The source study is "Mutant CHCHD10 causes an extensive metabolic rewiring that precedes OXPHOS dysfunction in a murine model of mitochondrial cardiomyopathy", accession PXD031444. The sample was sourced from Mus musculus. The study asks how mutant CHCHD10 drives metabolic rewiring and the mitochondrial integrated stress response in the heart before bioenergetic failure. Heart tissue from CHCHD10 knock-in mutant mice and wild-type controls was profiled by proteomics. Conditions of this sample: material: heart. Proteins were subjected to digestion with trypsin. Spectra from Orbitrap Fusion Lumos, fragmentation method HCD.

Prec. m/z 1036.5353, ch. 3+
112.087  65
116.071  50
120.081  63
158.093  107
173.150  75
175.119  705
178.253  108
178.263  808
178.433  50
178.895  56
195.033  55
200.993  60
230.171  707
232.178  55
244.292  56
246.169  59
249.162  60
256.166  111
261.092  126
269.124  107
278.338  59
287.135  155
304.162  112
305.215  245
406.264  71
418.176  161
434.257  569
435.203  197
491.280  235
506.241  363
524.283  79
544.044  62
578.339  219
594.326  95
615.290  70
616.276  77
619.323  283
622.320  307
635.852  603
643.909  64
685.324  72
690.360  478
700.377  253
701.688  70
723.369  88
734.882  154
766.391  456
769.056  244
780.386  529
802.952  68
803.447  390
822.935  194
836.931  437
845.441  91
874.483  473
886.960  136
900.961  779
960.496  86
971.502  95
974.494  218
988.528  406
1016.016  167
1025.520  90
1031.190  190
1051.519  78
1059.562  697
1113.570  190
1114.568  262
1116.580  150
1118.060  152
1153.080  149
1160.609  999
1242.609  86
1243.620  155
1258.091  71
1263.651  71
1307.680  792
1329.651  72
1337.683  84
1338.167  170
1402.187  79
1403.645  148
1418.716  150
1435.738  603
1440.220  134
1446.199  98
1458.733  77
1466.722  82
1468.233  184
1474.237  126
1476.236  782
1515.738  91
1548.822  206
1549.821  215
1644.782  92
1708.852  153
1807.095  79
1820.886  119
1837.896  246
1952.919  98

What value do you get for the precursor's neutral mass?
Evaluating 3 × (m/z − 1.00728) gives 3106.584 Da.

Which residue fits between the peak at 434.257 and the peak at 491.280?
The distance between the peaks is 57.023, which fits the residue mass of glycine (G), 57.021.

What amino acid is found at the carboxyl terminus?
R, that is, arginine.

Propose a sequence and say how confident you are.
(tmtpro)-EGMTK(tmtpro)DEC(cam)LQFTANALALAMER - 0.99

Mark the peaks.
y_1 +R (175.119); y_2 +E (304.162); y_3 +M (435.203); y_4 +A (506.241); y_5 +L (619.323); y_6 +A (690.360); y_7 +L (803.447); y_8 +A (874.483); y_9 +N (988.528); y_10 +A (1059.562); y_11 +T (1160.609); y_12 +F (1307.680); y_13 +Q (1435.738); y_14 +L (1548.822); y_15 +C(cam) (1708.852); y_16 +E (1837.896); y_17 +D (1952.919); y_21++ (1337.683); b_1 +(tmtpro)-E (434.257); b_2 +G (491.280); b_3 +M (622.320); b_4 +T (723.369); b_5++ +K(tmtpro) (578.339); b_6++ +D (635.852); b_7++ +E (700.377); b_8++ +C(cam) (780.386); b_9++ +L (836.931); b_10++ +Q (900.961); b_11++ +F (974.494); b_15++ (1153.080); y_1-NH3 (158.093); y_2-NH3 (287.135); y_3-NH3 (418.176); y_9-NH3 (971.502); y_13-NH3 (1418.716); b_12-H2O++ (1016.016); b_21-NH3++ (1458.733); a_1 (406.264); a_3 (594.326); ALA internal (256.166); ME internal (261.092); imm. R-NH3 (112.087); imm. F (120.081); intact tag (305.215); y_14 M+1 (1549.821)

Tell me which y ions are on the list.
y1, y2, y3, y4, y5, y6, y7, y8, y9, y10, y11, y12, y13, y14, y15, y16, y17 and y21.

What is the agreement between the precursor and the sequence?
Against the calculated m/z of 1036.5322, the error is +3.0 ppm.